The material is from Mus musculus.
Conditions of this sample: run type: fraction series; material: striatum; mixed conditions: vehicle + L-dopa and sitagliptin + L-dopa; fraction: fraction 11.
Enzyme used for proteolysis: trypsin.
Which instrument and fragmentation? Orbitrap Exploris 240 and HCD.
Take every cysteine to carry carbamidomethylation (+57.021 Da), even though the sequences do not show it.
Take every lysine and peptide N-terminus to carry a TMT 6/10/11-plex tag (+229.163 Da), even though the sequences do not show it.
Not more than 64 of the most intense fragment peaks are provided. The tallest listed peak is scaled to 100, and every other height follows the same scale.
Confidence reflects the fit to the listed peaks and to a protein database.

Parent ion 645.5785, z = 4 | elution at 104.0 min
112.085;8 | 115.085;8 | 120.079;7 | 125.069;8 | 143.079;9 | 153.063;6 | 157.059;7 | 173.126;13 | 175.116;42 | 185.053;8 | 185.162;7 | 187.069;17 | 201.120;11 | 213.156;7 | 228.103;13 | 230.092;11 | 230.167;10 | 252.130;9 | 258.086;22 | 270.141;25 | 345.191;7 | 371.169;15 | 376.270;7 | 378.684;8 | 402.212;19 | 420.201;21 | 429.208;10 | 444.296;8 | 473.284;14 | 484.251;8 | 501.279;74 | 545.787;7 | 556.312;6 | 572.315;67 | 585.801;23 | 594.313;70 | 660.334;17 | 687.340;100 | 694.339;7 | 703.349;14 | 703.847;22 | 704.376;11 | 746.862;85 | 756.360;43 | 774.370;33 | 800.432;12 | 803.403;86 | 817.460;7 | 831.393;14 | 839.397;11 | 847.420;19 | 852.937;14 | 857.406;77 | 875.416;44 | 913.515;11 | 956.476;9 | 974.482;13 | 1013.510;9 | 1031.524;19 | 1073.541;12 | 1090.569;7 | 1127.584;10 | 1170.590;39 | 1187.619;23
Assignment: DGVADSTVLSSMPCLLMELRR - 99%
Formula: C105[13C]4H188N29[15N]O35S3
Monoisotopic mass: 2578.3120 Da
Intensity explained: 84%
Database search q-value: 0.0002
Precursor neutral mass: 2578.285 Da
Stretches of unproven order: S11-M12, C14-L15, M17-E18, L19-R20
Explained peaks: [(175.116, "y(1)"), (444.296, "y(3)"), (704.376, "y(5)"), (817.460, "y(6)"), (1090.569, "y(8)"), (545.787, "y(8)++"), (1187.619, "y(9)"), (594.313, "y(9)++"), (703.349, "y(11)++"), (746.862, "y(12)++"), (803.403, "y(13)++"), (852.937, "y(14)++"), (345.191, "b(1)"), (402.212, "b(2)"), (501.279, "b(3)"), (572.315, "b(4)"), (687.340, "b(5)"), (774.370, "b(6)"), (875.416, "b(7)"), (974.482, "b(8)"), (556.312, "y(4)-NH3"), (800.432, "y(6)-NH3"), (913.515, "y(7)-NH3"), (1073.541, "y(8)-NH3"), (1170.590, "y(9)-NH3"), (585.801, "y(9)-NH3++"), (694.339, "y(11)-H2O++"), (756.360, "b(6)-H2O"), (857.406, "b(7)-H2O"), (956.476, "b(8)-H2O"), (473.284, "a(3)"), (847.420, "a(7)"), (173.126, "int(TV-CO)"), (185.162, "int(VL-CO)"), (187.069, "int(AD)"), (201.120, "int(TV)"), (213.156, "int(VL)"), (230.092, "int(PC-CO)"), (258.086, "int(PC)"), (371.169, "int(PCL)"), (484.251, "int(PCLL)"), (112.085, "imm. R-NH3"), (230.167, "intact tag"), (703.847, "y(11)++ isotope")]